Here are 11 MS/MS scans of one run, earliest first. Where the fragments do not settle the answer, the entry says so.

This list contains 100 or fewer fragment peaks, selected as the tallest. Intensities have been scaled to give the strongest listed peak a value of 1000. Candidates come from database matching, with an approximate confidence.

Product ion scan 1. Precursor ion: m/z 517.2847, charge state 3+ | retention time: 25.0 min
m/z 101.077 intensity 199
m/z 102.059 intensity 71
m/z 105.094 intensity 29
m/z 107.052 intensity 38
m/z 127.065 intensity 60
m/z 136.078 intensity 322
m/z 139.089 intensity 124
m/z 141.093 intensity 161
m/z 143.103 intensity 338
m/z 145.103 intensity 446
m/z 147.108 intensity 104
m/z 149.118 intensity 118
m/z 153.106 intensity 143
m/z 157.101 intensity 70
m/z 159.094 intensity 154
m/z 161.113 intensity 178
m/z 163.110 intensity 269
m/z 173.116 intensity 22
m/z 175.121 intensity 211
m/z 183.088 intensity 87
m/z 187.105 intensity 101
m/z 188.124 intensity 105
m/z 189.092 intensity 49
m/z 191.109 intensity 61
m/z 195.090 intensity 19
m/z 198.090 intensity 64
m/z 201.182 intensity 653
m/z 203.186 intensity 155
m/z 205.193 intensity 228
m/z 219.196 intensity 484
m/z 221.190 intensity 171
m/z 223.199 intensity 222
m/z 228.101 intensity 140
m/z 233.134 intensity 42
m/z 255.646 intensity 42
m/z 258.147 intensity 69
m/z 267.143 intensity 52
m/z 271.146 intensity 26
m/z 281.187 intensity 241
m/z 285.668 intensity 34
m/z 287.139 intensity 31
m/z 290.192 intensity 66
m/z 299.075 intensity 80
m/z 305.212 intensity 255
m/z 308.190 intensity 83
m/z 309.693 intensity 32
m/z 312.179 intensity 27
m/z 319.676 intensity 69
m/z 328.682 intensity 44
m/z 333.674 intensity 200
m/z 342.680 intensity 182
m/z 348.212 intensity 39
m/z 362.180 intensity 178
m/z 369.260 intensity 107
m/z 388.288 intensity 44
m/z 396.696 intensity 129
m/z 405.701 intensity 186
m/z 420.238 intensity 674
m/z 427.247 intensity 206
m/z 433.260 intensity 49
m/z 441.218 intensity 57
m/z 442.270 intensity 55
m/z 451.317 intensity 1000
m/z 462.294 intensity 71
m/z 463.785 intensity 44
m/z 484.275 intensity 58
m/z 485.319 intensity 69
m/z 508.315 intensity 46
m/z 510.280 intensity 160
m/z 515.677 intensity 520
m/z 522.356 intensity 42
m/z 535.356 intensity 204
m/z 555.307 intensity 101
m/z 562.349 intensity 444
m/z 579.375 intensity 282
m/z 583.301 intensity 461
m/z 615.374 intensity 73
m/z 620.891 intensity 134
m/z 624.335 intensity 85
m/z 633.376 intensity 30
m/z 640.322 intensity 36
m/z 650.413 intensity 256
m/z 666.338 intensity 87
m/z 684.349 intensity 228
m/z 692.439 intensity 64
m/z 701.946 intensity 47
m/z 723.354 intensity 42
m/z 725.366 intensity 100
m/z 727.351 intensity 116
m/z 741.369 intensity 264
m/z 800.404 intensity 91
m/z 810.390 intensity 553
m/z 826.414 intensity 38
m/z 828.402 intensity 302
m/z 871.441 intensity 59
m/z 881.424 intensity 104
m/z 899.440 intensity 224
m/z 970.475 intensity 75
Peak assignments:
m/z 451.317: y1+ +K(itraq8)
m/z 579.375: y2+ +Q
m/z 290.192: y2++
m/z 650.413: y3+ +A
m/z 420.238: b1+ +(itraq8)-D
m/z 583.301: b2+ +Y
m/z 684.349: b3+ +T
m/z 741.369: b4+ +G
m/z 828.402: b5+ +S
m/z 899.440: b6+ +A
m/z 970.475: b7+ +A
m/z 562.349: y2-NH3+
m/z 666.338: b3-H2O+
m/z 723.354: b4-H2O+
m/z 810.390: b5-H2O+
m/z 881.424: b6-H2O+
m/z 555.307: a2+
m/z 800.404: a5+
m/z 871.441: a6+
m/z 305.212: tag ion
Candidates:
1. (itraq8)-DYTGSAAQK(itraq8) with an M+1 precursor - probable
Modified residues: an iTRAQ 8-plex tag on the N-terminus and an iTRAQ 8-plex tag on K9
Cleavages seen: 8 of 8
Order taken from the database: none

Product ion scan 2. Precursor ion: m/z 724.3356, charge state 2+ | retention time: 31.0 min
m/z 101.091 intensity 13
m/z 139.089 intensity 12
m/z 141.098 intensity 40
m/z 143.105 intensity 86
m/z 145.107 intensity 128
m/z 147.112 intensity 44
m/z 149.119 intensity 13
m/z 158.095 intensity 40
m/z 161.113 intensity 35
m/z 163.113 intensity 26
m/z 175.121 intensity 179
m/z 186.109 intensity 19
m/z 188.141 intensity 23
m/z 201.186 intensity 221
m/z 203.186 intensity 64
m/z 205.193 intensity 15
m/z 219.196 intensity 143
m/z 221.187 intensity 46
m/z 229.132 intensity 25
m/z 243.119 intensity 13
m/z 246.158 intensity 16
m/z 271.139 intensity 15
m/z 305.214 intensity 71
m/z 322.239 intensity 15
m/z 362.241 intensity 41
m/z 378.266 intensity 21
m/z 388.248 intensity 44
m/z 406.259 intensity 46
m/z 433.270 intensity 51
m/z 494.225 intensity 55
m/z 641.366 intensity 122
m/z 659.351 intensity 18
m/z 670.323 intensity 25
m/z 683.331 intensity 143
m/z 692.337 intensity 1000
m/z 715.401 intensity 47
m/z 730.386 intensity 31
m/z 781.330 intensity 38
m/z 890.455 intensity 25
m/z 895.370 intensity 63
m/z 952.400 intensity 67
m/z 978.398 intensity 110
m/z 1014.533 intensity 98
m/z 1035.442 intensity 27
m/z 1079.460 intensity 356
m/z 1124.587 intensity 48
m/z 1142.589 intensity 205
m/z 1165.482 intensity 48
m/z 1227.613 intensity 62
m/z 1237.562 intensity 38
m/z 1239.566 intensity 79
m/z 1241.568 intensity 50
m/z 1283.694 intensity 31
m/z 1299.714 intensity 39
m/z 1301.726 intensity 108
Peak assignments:
m/z 175.121: y1+ +R
m/z 246.158: y2+ +A
m/z 494.225: y4+ +C(mmts)V
m/z 781.330: y7+ +ASE
m/z 895.370: y8+ +N
m/z 406.259: b1+ +(itraq8)-T
m/z 158.095: y1-NH3+
m/z 229.132: y2-NH3+
m/z 890.455: b6-CH4SO+
m/z 378.266: a1+
m/z 692.337: precursor-CH4SO++
m/z 305.214: tag ion
Candidates:
1. (itraq8)-TM(ox)NASEC(mmts)VAR - probable
Modified residues: an iTRAQ 8-plex tag on the N-terminus, oxidation on M2 and methylthio (MMTS) blocking on C7
Cleavages seen: 6 of 9
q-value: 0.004
Order taken from the database: A4-E6, C7-V8

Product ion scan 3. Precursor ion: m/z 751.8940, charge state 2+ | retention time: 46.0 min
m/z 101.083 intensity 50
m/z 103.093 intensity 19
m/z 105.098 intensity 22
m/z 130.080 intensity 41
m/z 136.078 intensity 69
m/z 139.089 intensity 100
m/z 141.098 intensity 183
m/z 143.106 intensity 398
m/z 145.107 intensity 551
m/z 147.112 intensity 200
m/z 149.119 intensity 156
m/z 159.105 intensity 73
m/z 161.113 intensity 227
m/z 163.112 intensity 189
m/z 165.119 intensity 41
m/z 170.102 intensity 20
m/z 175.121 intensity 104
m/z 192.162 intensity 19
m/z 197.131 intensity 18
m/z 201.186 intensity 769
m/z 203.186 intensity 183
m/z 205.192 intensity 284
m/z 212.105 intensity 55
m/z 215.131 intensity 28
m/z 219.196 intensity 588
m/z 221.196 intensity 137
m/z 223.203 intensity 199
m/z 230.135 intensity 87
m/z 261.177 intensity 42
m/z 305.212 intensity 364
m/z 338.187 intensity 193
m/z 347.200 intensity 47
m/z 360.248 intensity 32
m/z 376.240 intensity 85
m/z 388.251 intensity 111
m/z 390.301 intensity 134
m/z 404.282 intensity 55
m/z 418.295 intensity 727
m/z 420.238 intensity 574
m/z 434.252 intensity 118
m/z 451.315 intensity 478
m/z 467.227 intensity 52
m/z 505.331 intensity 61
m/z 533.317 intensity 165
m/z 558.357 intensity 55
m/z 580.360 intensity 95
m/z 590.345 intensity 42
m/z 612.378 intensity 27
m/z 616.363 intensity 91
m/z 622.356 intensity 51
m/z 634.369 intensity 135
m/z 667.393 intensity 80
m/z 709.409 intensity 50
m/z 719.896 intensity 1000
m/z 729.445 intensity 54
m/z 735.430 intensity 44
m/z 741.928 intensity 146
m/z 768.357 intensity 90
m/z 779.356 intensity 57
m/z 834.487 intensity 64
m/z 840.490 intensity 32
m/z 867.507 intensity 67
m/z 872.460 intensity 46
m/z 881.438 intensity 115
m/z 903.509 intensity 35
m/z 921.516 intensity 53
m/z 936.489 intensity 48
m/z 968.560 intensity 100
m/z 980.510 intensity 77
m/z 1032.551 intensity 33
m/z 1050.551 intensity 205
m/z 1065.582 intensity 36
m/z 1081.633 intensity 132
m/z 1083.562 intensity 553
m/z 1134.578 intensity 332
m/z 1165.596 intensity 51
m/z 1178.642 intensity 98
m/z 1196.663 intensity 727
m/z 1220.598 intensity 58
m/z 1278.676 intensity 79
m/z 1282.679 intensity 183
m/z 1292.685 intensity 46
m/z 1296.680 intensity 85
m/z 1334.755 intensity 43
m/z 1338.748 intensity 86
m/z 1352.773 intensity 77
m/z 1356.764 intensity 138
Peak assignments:
m/z 175.121: y1+ +R
m/z 338.187: y2+ +Y
m/z 467.227: y3+ +E
m/z 768.357: y6+ +ATE
m/z 881.438: y7+ +I
m/z 980.510: y8+ +V
m/z 622.356: b3+ +(itraq8)-M(ox)AV
m/z 735.430: b4+ +I
m/z 1165.596: b8+
m/z 558.357: b3-CH4SO+
m/z 719.896: precursor-CH4SO++
m/z 136.078: immonium Y
m/z 305.212: tag ion
Candidates:
1. (itraq8)-M(ox)AVIATEEYR - favoured
Probable second peptide in the scan: (itraq8)-DLTISSEK(itraq8)/2 at m/z 750.94, with y2+ 580.360, y3+ 667.393, b5+ 834.487, y5+ 867.507, y6+ 968.560

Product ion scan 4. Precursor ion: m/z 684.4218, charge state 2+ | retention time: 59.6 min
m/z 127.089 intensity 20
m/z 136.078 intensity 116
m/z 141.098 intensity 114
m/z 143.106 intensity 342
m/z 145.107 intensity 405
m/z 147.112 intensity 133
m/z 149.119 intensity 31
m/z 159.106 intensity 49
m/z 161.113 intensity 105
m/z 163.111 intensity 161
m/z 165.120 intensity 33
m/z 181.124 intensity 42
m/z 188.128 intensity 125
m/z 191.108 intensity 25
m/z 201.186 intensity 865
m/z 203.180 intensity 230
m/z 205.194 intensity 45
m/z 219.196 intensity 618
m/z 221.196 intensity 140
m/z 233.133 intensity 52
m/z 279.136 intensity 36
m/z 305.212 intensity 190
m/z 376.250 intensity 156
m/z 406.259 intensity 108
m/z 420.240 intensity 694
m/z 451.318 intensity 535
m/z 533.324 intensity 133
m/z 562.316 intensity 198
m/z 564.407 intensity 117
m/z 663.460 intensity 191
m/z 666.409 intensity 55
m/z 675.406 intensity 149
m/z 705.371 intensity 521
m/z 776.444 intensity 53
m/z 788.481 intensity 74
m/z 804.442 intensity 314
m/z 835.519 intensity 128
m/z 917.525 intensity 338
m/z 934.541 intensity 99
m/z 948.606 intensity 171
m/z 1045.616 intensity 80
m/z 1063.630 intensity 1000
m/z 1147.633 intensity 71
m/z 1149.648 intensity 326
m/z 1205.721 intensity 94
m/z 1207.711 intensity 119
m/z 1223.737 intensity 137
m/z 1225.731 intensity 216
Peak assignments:
m/z 451.318: y1+ +K(itraq8)
m/z 564.407: y2+ +L
m/z 835.519: y5+ +DGV
m/z 948.606: y6+ +L
m/z 420.240: b1+ +(itraq8)-D
m/z 533.324: b2+ +L
m/z 705.371: b4+ +DG
m/z 804.442: b5+ +V
m/z 917.525: b6+ +L
m/z 776.444: a5+
m/z 305.212: tag ion
Candidates:
1. (itraq8)-DLDGVLK(itraq8) - uncertain

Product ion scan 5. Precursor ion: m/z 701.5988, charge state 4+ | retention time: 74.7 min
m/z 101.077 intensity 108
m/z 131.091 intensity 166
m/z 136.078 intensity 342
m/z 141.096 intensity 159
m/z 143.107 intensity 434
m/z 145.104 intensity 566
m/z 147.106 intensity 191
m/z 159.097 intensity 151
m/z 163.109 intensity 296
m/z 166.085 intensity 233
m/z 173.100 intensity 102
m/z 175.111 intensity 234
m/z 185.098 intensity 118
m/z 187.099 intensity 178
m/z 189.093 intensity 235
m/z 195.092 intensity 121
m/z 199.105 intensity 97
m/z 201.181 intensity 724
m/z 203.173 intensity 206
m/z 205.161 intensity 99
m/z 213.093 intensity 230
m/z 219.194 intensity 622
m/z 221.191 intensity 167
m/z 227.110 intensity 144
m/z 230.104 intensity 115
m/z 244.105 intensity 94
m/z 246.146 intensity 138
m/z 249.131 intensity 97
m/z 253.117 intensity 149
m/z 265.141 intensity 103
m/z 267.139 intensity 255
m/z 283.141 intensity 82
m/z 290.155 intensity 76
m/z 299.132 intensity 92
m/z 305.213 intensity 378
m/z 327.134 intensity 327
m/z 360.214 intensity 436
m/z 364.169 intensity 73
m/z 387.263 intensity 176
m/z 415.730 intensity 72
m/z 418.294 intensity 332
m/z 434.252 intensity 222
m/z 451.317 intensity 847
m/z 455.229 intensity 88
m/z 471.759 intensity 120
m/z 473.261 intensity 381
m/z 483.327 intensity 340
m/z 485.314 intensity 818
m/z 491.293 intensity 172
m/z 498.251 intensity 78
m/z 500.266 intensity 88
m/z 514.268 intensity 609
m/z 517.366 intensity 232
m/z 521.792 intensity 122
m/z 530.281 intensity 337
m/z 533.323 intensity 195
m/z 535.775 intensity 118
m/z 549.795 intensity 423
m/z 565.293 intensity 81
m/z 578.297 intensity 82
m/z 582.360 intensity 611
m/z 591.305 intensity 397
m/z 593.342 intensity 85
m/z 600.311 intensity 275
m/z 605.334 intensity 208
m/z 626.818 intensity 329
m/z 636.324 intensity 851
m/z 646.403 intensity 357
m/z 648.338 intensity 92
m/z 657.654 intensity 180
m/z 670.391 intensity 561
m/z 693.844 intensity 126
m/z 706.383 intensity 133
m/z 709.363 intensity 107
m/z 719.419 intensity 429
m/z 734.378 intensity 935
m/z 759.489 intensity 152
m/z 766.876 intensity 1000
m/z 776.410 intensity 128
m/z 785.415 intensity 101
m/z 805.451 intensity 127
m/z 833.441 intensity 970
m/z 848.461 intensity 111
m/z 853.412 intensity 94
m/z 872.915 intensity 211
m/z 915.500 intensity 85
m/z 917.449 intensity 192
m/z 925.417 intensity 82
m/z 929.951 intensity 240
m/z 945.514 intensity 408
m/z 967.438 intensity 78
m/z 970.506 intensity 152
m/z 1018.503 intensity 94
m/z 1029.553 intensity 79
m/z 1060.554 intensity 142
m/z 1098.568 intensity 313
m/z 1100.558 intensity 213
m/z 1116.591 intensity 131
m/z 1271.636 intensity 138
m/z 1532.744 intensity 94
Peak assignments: none made
Candidates: no peptide assigned

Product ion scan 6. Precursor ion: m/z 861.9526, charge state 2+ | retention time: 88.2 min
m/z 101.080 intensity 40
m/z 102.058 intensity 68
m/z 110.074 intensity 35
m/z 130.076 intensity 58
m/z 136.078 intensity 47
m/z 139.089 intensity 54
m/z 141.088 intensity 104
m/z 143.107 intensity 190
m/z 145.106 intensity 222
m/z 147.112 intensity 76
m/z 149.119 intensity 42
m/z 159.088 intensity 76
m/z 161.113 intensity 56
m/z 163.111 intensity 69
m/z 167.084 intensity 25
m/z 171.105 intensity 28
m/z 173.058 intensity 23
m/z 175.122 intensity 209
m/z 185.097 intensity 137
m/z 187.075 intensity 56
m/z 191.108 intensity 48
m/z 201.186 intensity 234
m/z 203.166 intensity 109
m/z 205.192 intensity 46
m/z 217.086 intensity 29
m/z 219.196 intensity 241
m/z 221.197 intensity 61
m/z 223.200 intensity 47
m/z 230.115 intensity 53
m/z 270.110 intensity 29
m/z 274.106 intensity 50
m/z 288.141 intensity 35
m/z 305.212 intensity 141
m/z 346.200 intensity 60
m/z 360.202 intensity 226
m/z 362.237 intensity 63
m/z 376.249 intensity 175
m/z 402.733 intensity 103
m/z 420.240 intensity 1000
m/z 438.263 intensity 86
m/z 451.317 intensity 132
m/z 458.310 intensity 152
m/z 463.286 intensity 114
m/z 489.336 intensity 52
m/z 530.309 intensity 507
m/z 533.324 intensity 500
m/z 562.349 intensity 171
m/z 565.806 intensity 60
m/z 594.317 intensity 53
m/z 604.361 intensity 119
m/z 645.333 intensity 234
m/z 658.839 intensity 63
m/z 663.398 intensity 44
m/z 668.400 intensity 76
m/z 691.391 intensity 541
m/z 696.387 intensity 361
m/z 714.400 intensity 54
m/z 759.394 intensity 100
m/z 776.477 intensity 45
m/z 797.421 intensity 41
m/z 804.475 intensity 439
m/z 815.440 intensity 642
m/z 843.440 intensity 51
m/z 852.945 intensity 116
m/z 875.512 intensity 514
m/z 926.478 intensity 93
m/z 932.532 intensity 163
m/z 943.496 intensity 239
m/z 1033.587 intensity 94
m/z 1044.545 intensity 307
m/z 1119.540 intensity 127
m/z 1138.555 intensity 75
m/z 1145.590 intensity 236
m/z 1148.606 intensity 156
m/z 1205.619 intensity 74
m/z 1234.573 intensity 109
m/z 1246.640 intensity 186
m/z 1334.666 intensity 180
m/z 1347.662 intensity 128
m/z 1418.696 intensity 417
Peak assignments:
m/z 175.122: y1+ +R
m/z 458.310: y4+ +AIV
m/z 1119.540: y10+
m/z 1234.573: y11+ +D
m/z 1347.662: y12+ +L
m/z 376.249: b1+ +(itraq8)-A
m/z 489.336: b2+ +L
m/z 604.361: b3+ +D
m/z 852.945: precursor-H2O++
m/z 305.212: tag ion
Candidates:
1. (itraq8)-ALDMNTAEDAIVR - uncertain

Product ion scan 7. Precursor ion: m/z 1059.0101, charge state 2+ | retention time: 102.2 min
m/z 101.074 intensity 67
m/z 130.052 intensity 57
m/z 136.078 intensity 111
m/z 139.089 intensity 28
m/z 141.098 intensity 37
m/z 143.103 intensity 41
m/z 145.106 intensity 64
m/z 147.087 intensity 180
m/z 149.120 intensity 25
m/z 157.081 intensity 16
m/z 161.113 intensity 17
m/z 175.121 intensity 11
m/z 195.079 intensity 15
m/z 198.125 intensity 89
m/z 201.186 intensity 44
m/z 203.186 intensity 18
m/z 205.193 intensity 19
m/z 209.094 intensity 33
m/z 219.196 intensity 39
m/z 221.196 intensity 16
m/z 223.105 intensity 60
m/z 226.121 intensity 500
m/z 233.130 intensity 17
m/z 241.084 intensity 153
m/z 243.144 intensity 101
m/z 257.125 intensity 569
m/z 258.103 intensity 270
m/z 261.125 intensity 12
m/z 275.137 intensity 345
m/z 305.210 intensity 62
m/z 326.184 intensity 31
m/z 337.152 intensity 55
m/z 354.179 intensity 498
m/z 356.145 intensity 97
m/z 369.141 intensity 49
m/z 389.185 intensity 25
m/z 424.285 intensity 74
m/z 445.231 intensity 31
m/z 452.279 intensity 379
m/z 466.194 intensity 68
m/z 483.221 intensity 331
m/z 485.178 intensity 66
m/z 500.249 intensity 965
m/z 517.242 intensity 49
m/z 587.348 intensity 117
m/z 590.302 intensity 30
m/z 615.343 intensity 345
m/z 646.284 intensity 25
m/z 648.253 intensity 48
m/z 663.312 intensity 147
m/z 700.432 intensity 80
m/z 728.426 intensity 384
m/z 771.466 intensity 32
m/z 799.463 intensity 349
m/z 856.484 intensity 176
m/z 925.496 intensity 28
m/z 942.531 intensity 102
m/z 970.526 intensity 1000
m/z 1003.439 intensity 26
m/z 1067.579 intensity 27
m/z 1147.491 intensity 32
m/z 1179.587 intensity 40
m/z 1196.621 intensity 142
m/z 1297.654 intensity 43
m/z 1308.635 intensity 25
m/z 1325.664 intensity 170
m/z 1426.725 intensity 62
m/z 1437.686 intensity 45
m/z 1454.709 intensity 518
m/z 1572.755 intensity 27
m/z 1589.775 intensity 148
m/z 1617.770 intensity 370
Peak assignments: none made
Candidates: no peptide assigned

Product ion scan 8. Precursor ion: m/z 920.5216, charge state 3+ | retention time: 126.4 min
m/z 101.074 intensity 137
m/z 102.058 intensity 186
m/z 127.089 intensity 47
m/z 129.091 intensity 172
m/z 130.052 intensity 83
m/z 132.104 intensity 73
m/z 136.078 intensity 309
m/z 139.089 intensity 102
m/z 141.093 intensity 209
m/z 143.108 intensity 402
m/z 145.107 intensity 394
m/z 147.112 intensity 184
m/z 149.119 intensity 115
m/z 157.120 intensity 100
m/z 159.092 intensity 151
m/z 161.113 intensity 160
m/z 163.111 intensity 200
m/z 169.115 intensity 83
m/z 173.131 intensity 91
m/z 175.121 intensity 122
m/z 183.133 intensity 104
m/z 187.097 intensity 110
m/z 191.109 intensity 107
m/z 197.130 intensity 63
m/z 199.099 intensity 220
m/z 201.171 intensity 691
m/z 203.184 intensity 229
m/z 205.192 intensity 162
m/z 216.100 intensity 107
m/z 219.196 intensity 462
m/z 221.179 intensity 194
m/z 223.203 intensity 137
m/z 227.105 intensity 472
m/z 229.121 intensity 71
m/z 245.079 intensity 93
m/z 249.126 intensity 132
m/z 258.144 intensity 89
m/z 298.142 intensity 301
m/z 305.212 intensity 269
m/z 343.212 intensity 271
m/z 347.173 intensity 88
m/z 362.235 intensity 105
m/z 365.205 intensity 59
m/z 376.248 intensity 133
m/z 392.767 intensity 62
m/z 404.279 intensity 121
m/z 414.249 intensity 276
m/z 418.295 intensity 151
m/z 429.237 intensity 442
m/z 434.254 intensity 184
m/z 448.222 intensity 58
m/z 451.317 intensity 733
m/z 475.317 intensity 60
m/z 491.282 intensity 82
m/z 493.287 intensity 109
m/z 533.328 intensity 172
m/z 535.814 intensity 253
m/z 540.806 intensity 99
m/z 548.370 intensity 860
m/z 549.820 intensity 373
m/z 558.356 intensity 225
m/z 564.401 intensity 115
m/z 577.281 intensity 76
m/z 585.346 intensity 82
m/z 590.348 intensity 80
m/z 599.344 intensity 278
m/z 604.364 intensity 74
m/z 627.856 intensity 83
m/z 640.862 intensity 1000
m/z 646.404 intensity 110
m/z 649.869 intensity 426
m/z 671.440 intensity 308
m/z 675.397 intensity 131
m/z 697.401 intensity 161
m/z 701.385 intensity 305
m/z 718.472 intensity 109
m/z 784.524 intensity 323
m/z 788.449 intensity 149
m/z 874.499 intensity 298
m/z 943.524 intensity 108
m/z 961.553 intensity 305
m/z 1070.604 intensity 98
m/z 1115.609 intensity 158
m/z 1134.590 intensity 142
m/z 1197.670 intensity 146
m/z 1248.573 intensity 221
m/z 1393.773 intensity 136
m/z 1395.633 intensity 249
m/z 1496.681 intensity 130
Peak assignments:
m/z 451.317: y1+ +K(itraq8)
m/z 548.370: y2+ +P
m/z 718.472: y4+ +GL
m/z 961.553: y6+ +EN
m/z 362.235: b1+ +(itraq8)-G
m/z 558.356: b3+ +PV
m/z 671.440: b4+ +L
m/z 784.524: b5+ +L
m/z 1115.609: b8+ +SDE
m/z 305.212: tag ion
Candidates:
1. (itraq8)-GPVLLSDESQALLNGENGLPK(itraq8) - probable
Modified residues: an iTRAQ 8-plex tag on the N-terminus and an iTRAQ 8-plex tag on K21
Cleavages seen: 9 of 20
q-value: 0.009
Order taken from the database: P2-V3, S6-E8, S9-G15, E16-N17, G18-L19

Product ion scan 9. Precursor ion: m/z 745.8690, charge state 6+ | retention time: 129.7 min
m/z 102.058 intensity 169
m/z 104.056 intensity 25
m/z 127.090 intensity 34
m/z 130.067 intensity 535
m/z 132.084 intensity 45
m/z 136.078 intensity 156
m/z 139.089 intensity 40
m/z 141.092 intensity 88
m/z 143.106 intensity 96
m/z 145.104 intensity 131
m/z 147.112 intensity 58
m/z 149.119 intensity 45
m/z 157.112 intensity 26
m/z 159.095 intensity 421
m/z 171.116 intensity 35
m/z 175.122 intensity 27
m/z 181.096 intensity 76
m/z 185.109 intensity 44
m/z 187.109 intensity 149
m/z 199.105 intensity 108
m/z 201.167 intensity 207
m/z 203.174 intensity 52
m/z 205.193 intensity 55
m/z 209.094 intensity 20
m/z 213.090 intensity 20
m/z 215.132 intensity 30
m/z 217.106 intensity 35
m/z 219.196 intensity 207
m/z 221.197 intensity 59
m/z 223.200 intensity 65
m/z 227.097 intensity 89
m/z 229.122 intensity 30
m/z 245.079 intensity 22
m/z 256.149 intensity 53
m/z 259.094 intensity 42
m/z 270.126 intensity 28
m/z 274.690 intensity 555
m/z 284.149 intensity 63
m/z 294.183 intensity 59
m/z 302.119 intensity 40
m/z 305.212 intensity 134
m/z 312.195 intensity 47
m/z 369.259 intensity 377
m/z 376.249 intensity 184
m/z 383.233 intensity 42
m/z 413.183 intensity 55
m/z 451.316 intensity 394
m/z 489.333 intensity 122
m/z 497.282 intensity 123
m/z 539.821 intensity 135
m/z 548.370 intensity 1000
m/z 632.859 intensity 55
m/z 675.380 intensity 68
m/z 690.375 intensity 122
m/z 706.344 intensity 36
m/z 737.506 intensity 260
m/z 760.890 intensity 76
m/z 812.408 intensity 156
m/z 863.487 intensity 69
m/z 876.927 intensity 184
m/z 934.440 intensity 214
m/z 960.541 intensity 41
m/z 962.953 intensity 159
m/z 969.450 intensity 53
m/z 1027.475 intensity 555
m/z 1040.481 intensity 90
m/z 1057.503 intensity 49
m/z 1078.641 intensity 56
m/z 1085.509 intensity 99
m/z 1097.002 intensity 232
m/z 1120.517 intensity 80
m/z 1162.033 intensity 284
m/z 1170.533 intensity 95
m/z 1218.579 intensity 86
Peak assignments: none made
Candidates: unknown

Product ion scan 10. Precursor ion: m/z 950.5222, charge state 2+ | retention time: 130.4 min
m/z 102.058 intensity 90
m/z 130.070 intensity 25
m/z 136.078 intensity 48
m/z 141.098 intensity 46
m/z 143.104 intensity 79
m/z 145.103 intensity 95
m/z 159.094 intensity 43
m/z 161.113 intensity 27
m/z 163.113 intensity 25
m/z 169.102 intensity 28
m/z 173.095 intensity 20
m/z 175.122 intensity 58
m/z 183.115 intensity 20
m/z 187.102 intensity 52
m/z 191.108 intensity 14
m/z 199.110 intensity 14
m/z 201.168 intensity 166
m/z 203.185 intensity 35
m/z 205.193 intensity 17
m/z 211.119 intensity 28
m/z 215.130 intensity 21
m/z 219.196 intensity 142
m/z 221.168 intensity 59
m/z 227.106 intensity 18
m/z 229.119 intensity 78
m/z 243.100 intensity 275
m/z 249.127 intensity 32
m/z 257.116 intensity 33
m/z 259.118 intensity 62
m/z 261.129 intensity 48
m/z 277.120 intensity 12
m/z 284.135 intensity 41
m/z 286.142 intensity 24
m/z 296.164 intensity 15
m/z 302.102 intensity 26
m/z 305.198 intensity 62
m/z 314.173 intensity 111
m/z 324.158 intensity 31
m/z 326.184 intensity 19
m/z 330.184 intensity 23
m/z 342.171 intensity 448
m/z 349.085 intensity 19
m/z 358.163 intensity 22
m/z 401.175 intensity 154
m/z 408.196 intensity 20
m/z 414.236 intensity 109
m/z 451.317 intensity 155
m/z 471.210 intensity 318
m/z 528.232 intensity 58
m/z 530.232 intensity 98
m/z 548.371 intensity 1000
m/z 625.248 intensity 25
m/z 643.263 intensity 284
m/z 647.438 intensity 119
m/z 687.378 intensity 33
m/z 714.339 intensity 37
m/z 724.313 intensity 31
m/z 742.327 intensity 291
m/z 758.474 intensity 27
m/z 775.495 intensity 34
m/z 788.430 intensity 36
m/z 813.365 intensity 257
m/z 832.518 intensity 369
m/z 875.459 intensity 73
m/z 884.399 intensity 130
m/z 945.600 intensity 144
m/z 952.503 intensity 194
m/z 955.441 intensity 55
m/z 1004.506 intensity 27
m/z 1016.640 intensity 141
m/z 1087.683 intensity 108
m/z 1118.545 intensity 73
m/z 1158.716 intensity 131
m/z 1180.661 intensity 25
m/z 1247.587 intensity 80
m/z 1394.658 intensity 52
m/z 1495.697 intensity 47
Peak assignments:
m/z 451.317: y1+ +K(itraq8)
m/z 548.371: y2+ +P
m/z 647.438: y3+ +V
m/z 775.495: y4+ +Q
m/z 832.518: y5+ +G
m/z 945.600: y6+ +I
m/z 1016.640: y7+ +A
m/z 1087.683: y8+ +A
m/z 1158.716: y9+ +A
m/z 243.100: b2+ +(ac)-AE
m/z 342.171: b3+ +V
m/z 471.210: b4+ +E
m/z 528.232: b5+ +G
m/z 643.263: b6+ +D
m/z 742.327: b7+ +V
m/z 813.365: b8+ +A
m/z 884.399: b9+ +A
m/z 955.441: b10+ +A
m/z 758.474: y4-NH3+
m/z 324.158: b3-H2O+
m/z 625.248: b6-H2O+
m/z 724.313: b7-H2O+
m/z 314.173: a3+
m/z 229.119: int EV
m/z 286.142: int VEG
m/z 358.163: int EVE
Candidates:
1. (ac)-AEVEGDVAAAIGQVPK(itraq8) - secure
Modified residues: acetylation on the N-terminus and an iTRAQ 8-plex tag on K16
Cleavages seen: 14 of 15
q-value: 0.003
Order taken from the database: A1-E2

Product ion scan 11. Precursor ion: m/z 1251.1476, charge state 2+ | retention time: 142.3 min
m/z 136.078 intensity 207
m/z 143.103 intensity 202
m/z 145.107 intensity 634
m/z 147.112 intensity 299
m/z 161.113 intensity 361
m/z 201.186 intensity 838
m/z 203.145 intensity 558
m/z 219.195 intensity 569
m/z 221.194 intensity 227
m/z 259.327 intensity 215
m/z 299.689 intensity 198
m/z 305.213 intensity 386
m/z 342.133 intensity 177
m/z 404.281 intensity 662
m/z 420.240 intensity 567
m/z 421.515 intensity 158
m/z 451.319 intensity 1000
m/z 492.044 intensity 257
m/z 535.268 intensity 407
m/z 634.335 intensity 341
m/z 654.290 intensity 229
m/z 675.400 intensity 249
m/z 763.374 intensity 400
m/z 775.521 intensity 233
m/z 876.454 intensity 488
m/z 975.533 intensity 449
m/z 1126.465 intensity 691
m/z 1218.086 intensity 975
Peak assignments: none made
Candidates: none found

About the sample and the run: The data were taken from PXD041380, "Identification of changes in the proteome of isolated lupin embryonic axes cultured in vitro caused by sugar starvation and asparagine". The study covers Lupinus albus and Lupinus mutabilis. The sample: material: embryonic axes; time: 96 h in vitro culture; medium: Heller medium. The digest was prepared with trypsin. Instrument = Q Exactive.